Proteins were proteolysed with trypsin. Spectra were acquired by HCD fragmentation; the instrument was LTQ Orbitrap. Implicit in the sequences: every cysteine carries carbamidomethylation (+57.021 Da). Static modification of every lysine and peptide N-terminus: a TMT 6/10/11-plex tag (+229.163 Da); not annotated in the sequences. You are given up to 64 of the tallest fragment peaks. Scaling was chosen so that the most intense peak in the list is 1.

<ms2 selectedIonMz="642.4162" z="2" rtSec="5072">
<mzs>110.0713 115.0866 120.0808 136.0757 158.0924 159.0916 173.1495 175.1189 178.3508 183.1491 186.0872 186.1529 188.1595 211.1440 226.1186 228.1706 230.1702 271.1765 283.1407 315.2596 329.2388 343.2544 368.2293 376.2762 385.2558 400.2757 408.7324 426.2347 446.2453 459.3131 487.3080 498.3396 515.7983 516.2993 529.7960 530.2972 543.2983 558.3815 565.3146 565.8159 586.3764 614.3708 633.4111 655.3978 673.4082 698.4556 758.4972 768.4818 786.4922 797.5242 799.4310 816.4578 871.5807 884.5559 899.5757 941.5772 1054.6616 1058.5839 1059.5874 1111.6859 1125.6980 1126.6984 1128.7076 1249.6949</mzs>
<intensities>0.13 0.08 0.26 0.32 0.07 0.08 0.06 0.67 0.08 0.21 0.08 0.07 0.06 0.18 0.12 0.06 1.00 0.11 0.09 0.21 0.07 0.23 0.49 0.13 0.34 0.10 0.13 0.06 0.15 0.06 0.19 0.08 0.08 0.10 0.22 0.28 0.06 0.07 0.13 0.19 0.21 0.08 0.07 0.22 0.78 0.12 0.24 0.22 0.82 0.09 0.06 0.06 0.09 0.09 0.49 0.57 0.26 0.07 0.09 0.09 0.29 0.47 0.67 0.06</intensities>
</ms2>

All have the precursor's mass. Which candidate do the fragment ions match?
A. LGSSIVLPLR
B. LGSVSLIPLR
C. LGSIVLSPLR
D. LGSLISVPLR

(B)
b and y ions with a match: 11 for A, 14 for B, 9 for C and 9 for D.

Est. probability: 0.99
Peak annotations: y1-NH3 (158.0924), y1 (175.1189), IP-CO internal (183.1491), IP internal (211.1440), intact tag (230.1702), y2-NH3 (271.1765), a1 (315.2596), b1 (343.2544), y3-NH3 (368.2293), y3 (385.2558), b2 (400.2757), a3 (459.3131), b3 (487.3080), y4 (498.3396), a4 (558.3815), b4 (586.3764), parent-H2O^2 (633.4111), b5-H2O (655.3978), b5 (673.4082), y6 (698.4556), a6 (758.4972), b6-H2O (768.4818), b6 (786.4922), y7 (797.5242), a7 (871.5807), y8 (884.5559), b7 (899.5757), y9 (941.5772)